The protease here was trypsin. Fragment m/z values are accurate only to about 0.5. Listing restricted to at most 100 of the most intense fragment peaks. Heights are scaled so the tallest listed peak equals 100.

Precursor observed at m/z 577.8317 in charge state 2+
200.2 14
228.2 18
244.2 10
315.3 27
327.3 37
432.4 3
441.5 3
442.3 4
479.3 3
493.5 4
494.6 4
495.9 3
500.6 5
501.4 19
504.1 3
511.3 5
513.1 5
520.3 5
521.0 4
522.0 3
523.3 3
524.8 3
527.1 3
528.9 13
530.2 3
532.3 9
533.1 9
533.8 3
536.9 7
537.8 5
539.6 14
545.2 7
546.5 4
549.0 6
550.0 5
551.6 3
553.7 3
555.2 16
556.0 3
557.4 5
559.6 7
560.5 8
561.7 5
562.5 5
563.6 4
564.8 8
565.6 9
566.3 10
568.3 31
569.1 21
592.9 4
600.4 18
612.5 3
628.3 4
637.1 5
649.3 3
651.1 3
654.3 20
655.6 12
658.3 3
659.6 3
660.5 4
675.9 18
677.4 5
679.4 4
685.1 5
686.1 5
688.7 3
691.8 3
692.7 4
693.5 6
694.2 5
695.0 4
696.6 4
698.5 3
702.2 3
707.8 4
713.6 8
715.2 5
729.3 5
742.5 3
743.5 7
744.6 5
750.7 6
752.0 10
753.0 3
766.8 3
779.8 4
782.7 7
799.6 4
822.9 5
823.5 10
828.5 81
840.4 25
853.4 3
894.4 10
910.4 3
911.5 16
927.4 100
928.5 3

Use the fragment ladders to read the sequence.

For precursor m/z 577.8317 and charge 2+: neutral mass 1153.649 Da.

Reading from the C-terminal end, the y series starts at water plus a proton (19.018):
y2 244.2: +225.2 = a gap that may be K/Q + P (this step gives no order)
y3 315.3: +71.1 = A
y4 501.4: +186.1 = W
y5 600.4: +99.0 = V
y7 828.5: +228.1 = a gap that may be D + L/I, or E + V, or M + P, or N + N (this step gives no order)
y8 927.4: +98.9 = V
Subtracting the last y ion from MH+: 227.3 = a gap that may be A + R, or K/Q + V, or L/I + N (this step gives no order)

b-ion series, N-terminus onward, starting at 1.007 (a proton):
b2 228.2: +227.2 = a gap that may be A + R, or K/Q + V, or L/I + N (this step gives no order)
b3 327.3: +99.1 = V
b4 442.3: +115.0 = D
b5 555.2: +112.9 = L/I
b6 654.3: +99.1 = V
b7 840.4: +186.1 = W
b8 911.5: +71.1 = A
What remains between the final b ion and the whole peptide (MH+, less water)? 225.1 = a gap that may be K/Q + P (this step gives no order)

From these steps alone: [227.2 Da]VDLVWA[225.2 Da]. Each L may be isoleucine.

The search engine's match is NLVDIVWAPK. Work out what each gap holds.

- NL: calculated 227.127, observed 227.2
- PK: calculated 225.148, observed 225.2
The whole peptide comes to 1153.650 Da, against 1153.649 measured.

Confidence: secure
Labelled peaks: 200.2 -> a2, 228.2 -> b2, 244.2 -> y2, 315.3 -> y3, 327.3 -> b3, 442.3 -> b4, 501.4 -> y4, 555.2 -> b5, 556.0 -> b5 M+1, 600.4 -> y5, 654.3 -> b6, 823.5 -> b7-NH3, 828.5 -> y7, 840.4 -> b7, 894.4 -> b8-NH3, 911.5 -> b8, 927.4 -> y8, 928.5 -> y8 M+1